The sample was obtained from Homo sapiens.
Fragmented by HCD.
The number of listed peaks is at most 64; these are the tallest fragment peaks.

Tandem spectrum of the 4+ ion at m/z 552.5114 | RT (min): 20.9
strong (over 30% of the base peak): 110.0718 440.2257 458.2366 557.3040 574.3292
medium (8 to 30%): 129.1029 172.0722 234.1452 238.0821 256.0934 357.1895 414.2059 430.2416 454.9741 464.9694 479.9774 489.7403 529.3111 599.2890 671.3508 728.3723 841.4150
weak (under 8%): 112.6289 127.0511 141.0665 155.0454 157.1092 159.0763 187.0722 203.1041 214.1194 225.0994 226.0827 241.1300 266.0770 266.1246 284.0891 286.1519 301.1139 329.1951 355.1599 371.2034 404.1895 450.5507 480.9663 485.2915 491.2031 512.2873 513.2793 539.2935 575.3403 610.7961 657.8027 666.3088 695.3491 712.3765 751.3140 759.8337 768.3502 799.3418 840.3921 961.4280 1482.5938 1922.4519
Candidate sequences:
1. REATVNGEENGAHEINNHSK with an M+1 precursor (prob. 90%)
PTMs: none
Chemical formula: C88H140N32O35
Matched intensity: 69%
Bonds covered: 14 of 19
Precursor neutral mass: 2206.016 Da (M+1 peak)
Order not shown by the fragments: R1-E2, N10-A12, S19-K20
Fragment assignments: imm(H) = 110.0718, y1-H2O+ = 129.1029, internal GE-CO = 159.0763, internal NG = 172.0722, internal GE = 187.0722, internal VN = 214.1194, internal HS = 225.0994, y2+ = 234.1452, internal GAH = 266.1246, b2+ = 286.1519, internal NGE = 301.1139, a3+ = 329.1951, b3+ = 357.1895, y3+ = 371.2034, a4+ = 430.2416, b4-H2O+ = 440.2257, y12+++ = 450.5507, b4+ = 458.2366, y8++ = 489.7403, a5+ = 529.3111, b5-H2O+ = 539.2935, b5+ = 557.3040, y5+ = 599.2890, y11++ = 610.7961, y12-H2O++ = 666.3088, b6+ = 671.3508, y6-NH3+ = 695.3491, y6+ = 712.3765, b7+ = 728.3723, y14-NH3++ = 759.8337, y14++ = 768.3502, b8-NH3+ = 840.3921, y7+ = 841.4150